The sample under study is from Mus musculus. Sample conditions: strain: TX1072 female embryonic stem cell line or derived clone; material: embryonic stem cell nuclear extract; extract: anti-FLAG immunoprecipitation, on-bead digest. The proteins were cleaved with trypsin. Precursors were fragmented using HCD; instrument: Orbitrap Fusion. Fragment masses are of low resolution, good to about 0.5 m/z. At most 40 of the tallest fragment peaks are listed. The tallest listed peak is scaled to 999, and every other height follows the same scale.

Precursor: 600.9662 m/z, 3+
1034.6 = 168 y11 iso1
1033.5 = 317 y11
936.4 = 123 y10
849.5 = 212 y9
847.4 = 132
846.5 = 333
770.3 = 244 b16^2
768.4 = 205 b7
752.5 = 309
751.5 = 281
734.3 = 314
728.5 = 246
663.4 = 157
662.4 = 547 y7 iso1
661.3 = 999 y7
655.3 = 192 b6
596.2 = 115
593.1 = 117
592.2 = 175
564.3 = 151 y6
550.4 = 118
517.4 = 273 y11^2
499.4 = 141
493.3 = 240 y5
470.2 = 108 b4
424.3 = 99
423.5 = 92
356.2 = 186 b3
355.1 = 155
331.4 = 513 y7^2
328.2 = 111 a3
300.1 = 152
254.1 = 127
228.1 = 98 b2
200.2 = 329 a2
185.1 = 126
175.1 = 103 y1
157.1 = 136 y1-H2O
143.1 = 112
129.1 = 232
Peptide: NLQNGQLPSSTPASSGSR
Conf.: near certain
Mods: none; Elemental formula: C72H121N25O29; Monoisotopic mass: 1799.8762 Da; Precursor error: +0.3 ppm; Cleavages seen: 12 of 17; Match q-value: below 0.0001; Protein match: Signal-induced proliferation-associated 1-like protein 3 (Sipa1l3, G3X9J0); Location: 113-130; Protein's organism: Mus musculus